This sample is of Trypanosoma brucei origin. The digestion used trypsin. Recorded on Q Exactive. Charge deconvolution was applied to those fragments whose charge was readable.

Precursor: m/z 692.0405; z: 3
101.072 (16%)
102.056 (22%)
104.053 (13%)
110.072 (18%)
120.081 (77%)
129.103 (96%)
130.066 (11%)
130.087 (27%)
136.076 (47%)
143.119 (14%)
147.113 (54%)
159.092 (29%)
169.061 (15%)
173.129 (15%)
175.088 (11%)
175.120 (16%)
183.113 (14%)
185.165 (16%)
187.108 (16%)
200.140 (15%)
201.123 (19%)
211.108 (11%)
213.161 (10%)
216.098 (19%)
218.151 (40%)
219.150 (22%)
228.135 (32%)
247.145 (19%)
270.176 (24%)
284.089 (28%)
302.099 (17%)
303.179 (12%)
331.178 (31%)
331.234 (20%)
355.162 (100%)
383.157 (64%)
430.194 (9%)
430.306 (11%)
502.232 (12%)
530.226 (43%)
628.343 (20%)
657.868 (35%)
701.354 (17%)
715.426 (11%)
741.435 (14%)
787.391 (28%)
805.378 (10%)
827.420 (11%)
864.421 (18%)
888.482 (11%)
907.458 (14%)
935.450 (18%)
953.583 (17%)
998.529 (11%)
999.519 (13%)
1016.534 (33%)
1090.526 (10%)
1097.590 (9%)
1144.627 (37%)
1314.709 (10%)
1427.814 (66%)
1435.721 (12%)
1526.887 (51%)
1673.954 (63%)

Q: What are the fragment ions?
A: Imm-Q = 101.07, a1+ = 102.06, Imm-F = 120.08, y1-H2O+ = 129.10, y1-NH3+ = 130.09, y1+ = 147.11, b2-H2O+ = 169.06, int. VI-CO = 185.17, y2-H2O+ = 200.14, y2-NH3+ = 201.12, int. VI = 213.16, y2+ = 218.15, int. VF-CO = 219.15, int. VF = 247.15, b3-H2O+ = 284.09, b3+ = 302.10, y3+ = 331.23, b4-H2O+ = 383.16, y4+ = 430.31, b5-H2O+ = 530.23, y12++ = 657.87, y9-H2O+ = 998.53, y9+ = 1016.53, y10+ = 1144.63, y13+ = 1427.81, y14+ = 1526.89, y15+ = 1673.95

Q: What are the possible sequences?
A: EGDVFVIGLKQDDVEVIAK
Est. probability: 0.99

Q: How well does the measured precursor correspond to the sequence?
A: The error is +0.1 ppm relative to the theoretical m/z of 692.0404.

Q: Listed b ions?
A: b3.

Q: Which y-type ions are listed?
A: y1, y2, y3, y4, y9, y10, y12, y13, y14 and y15.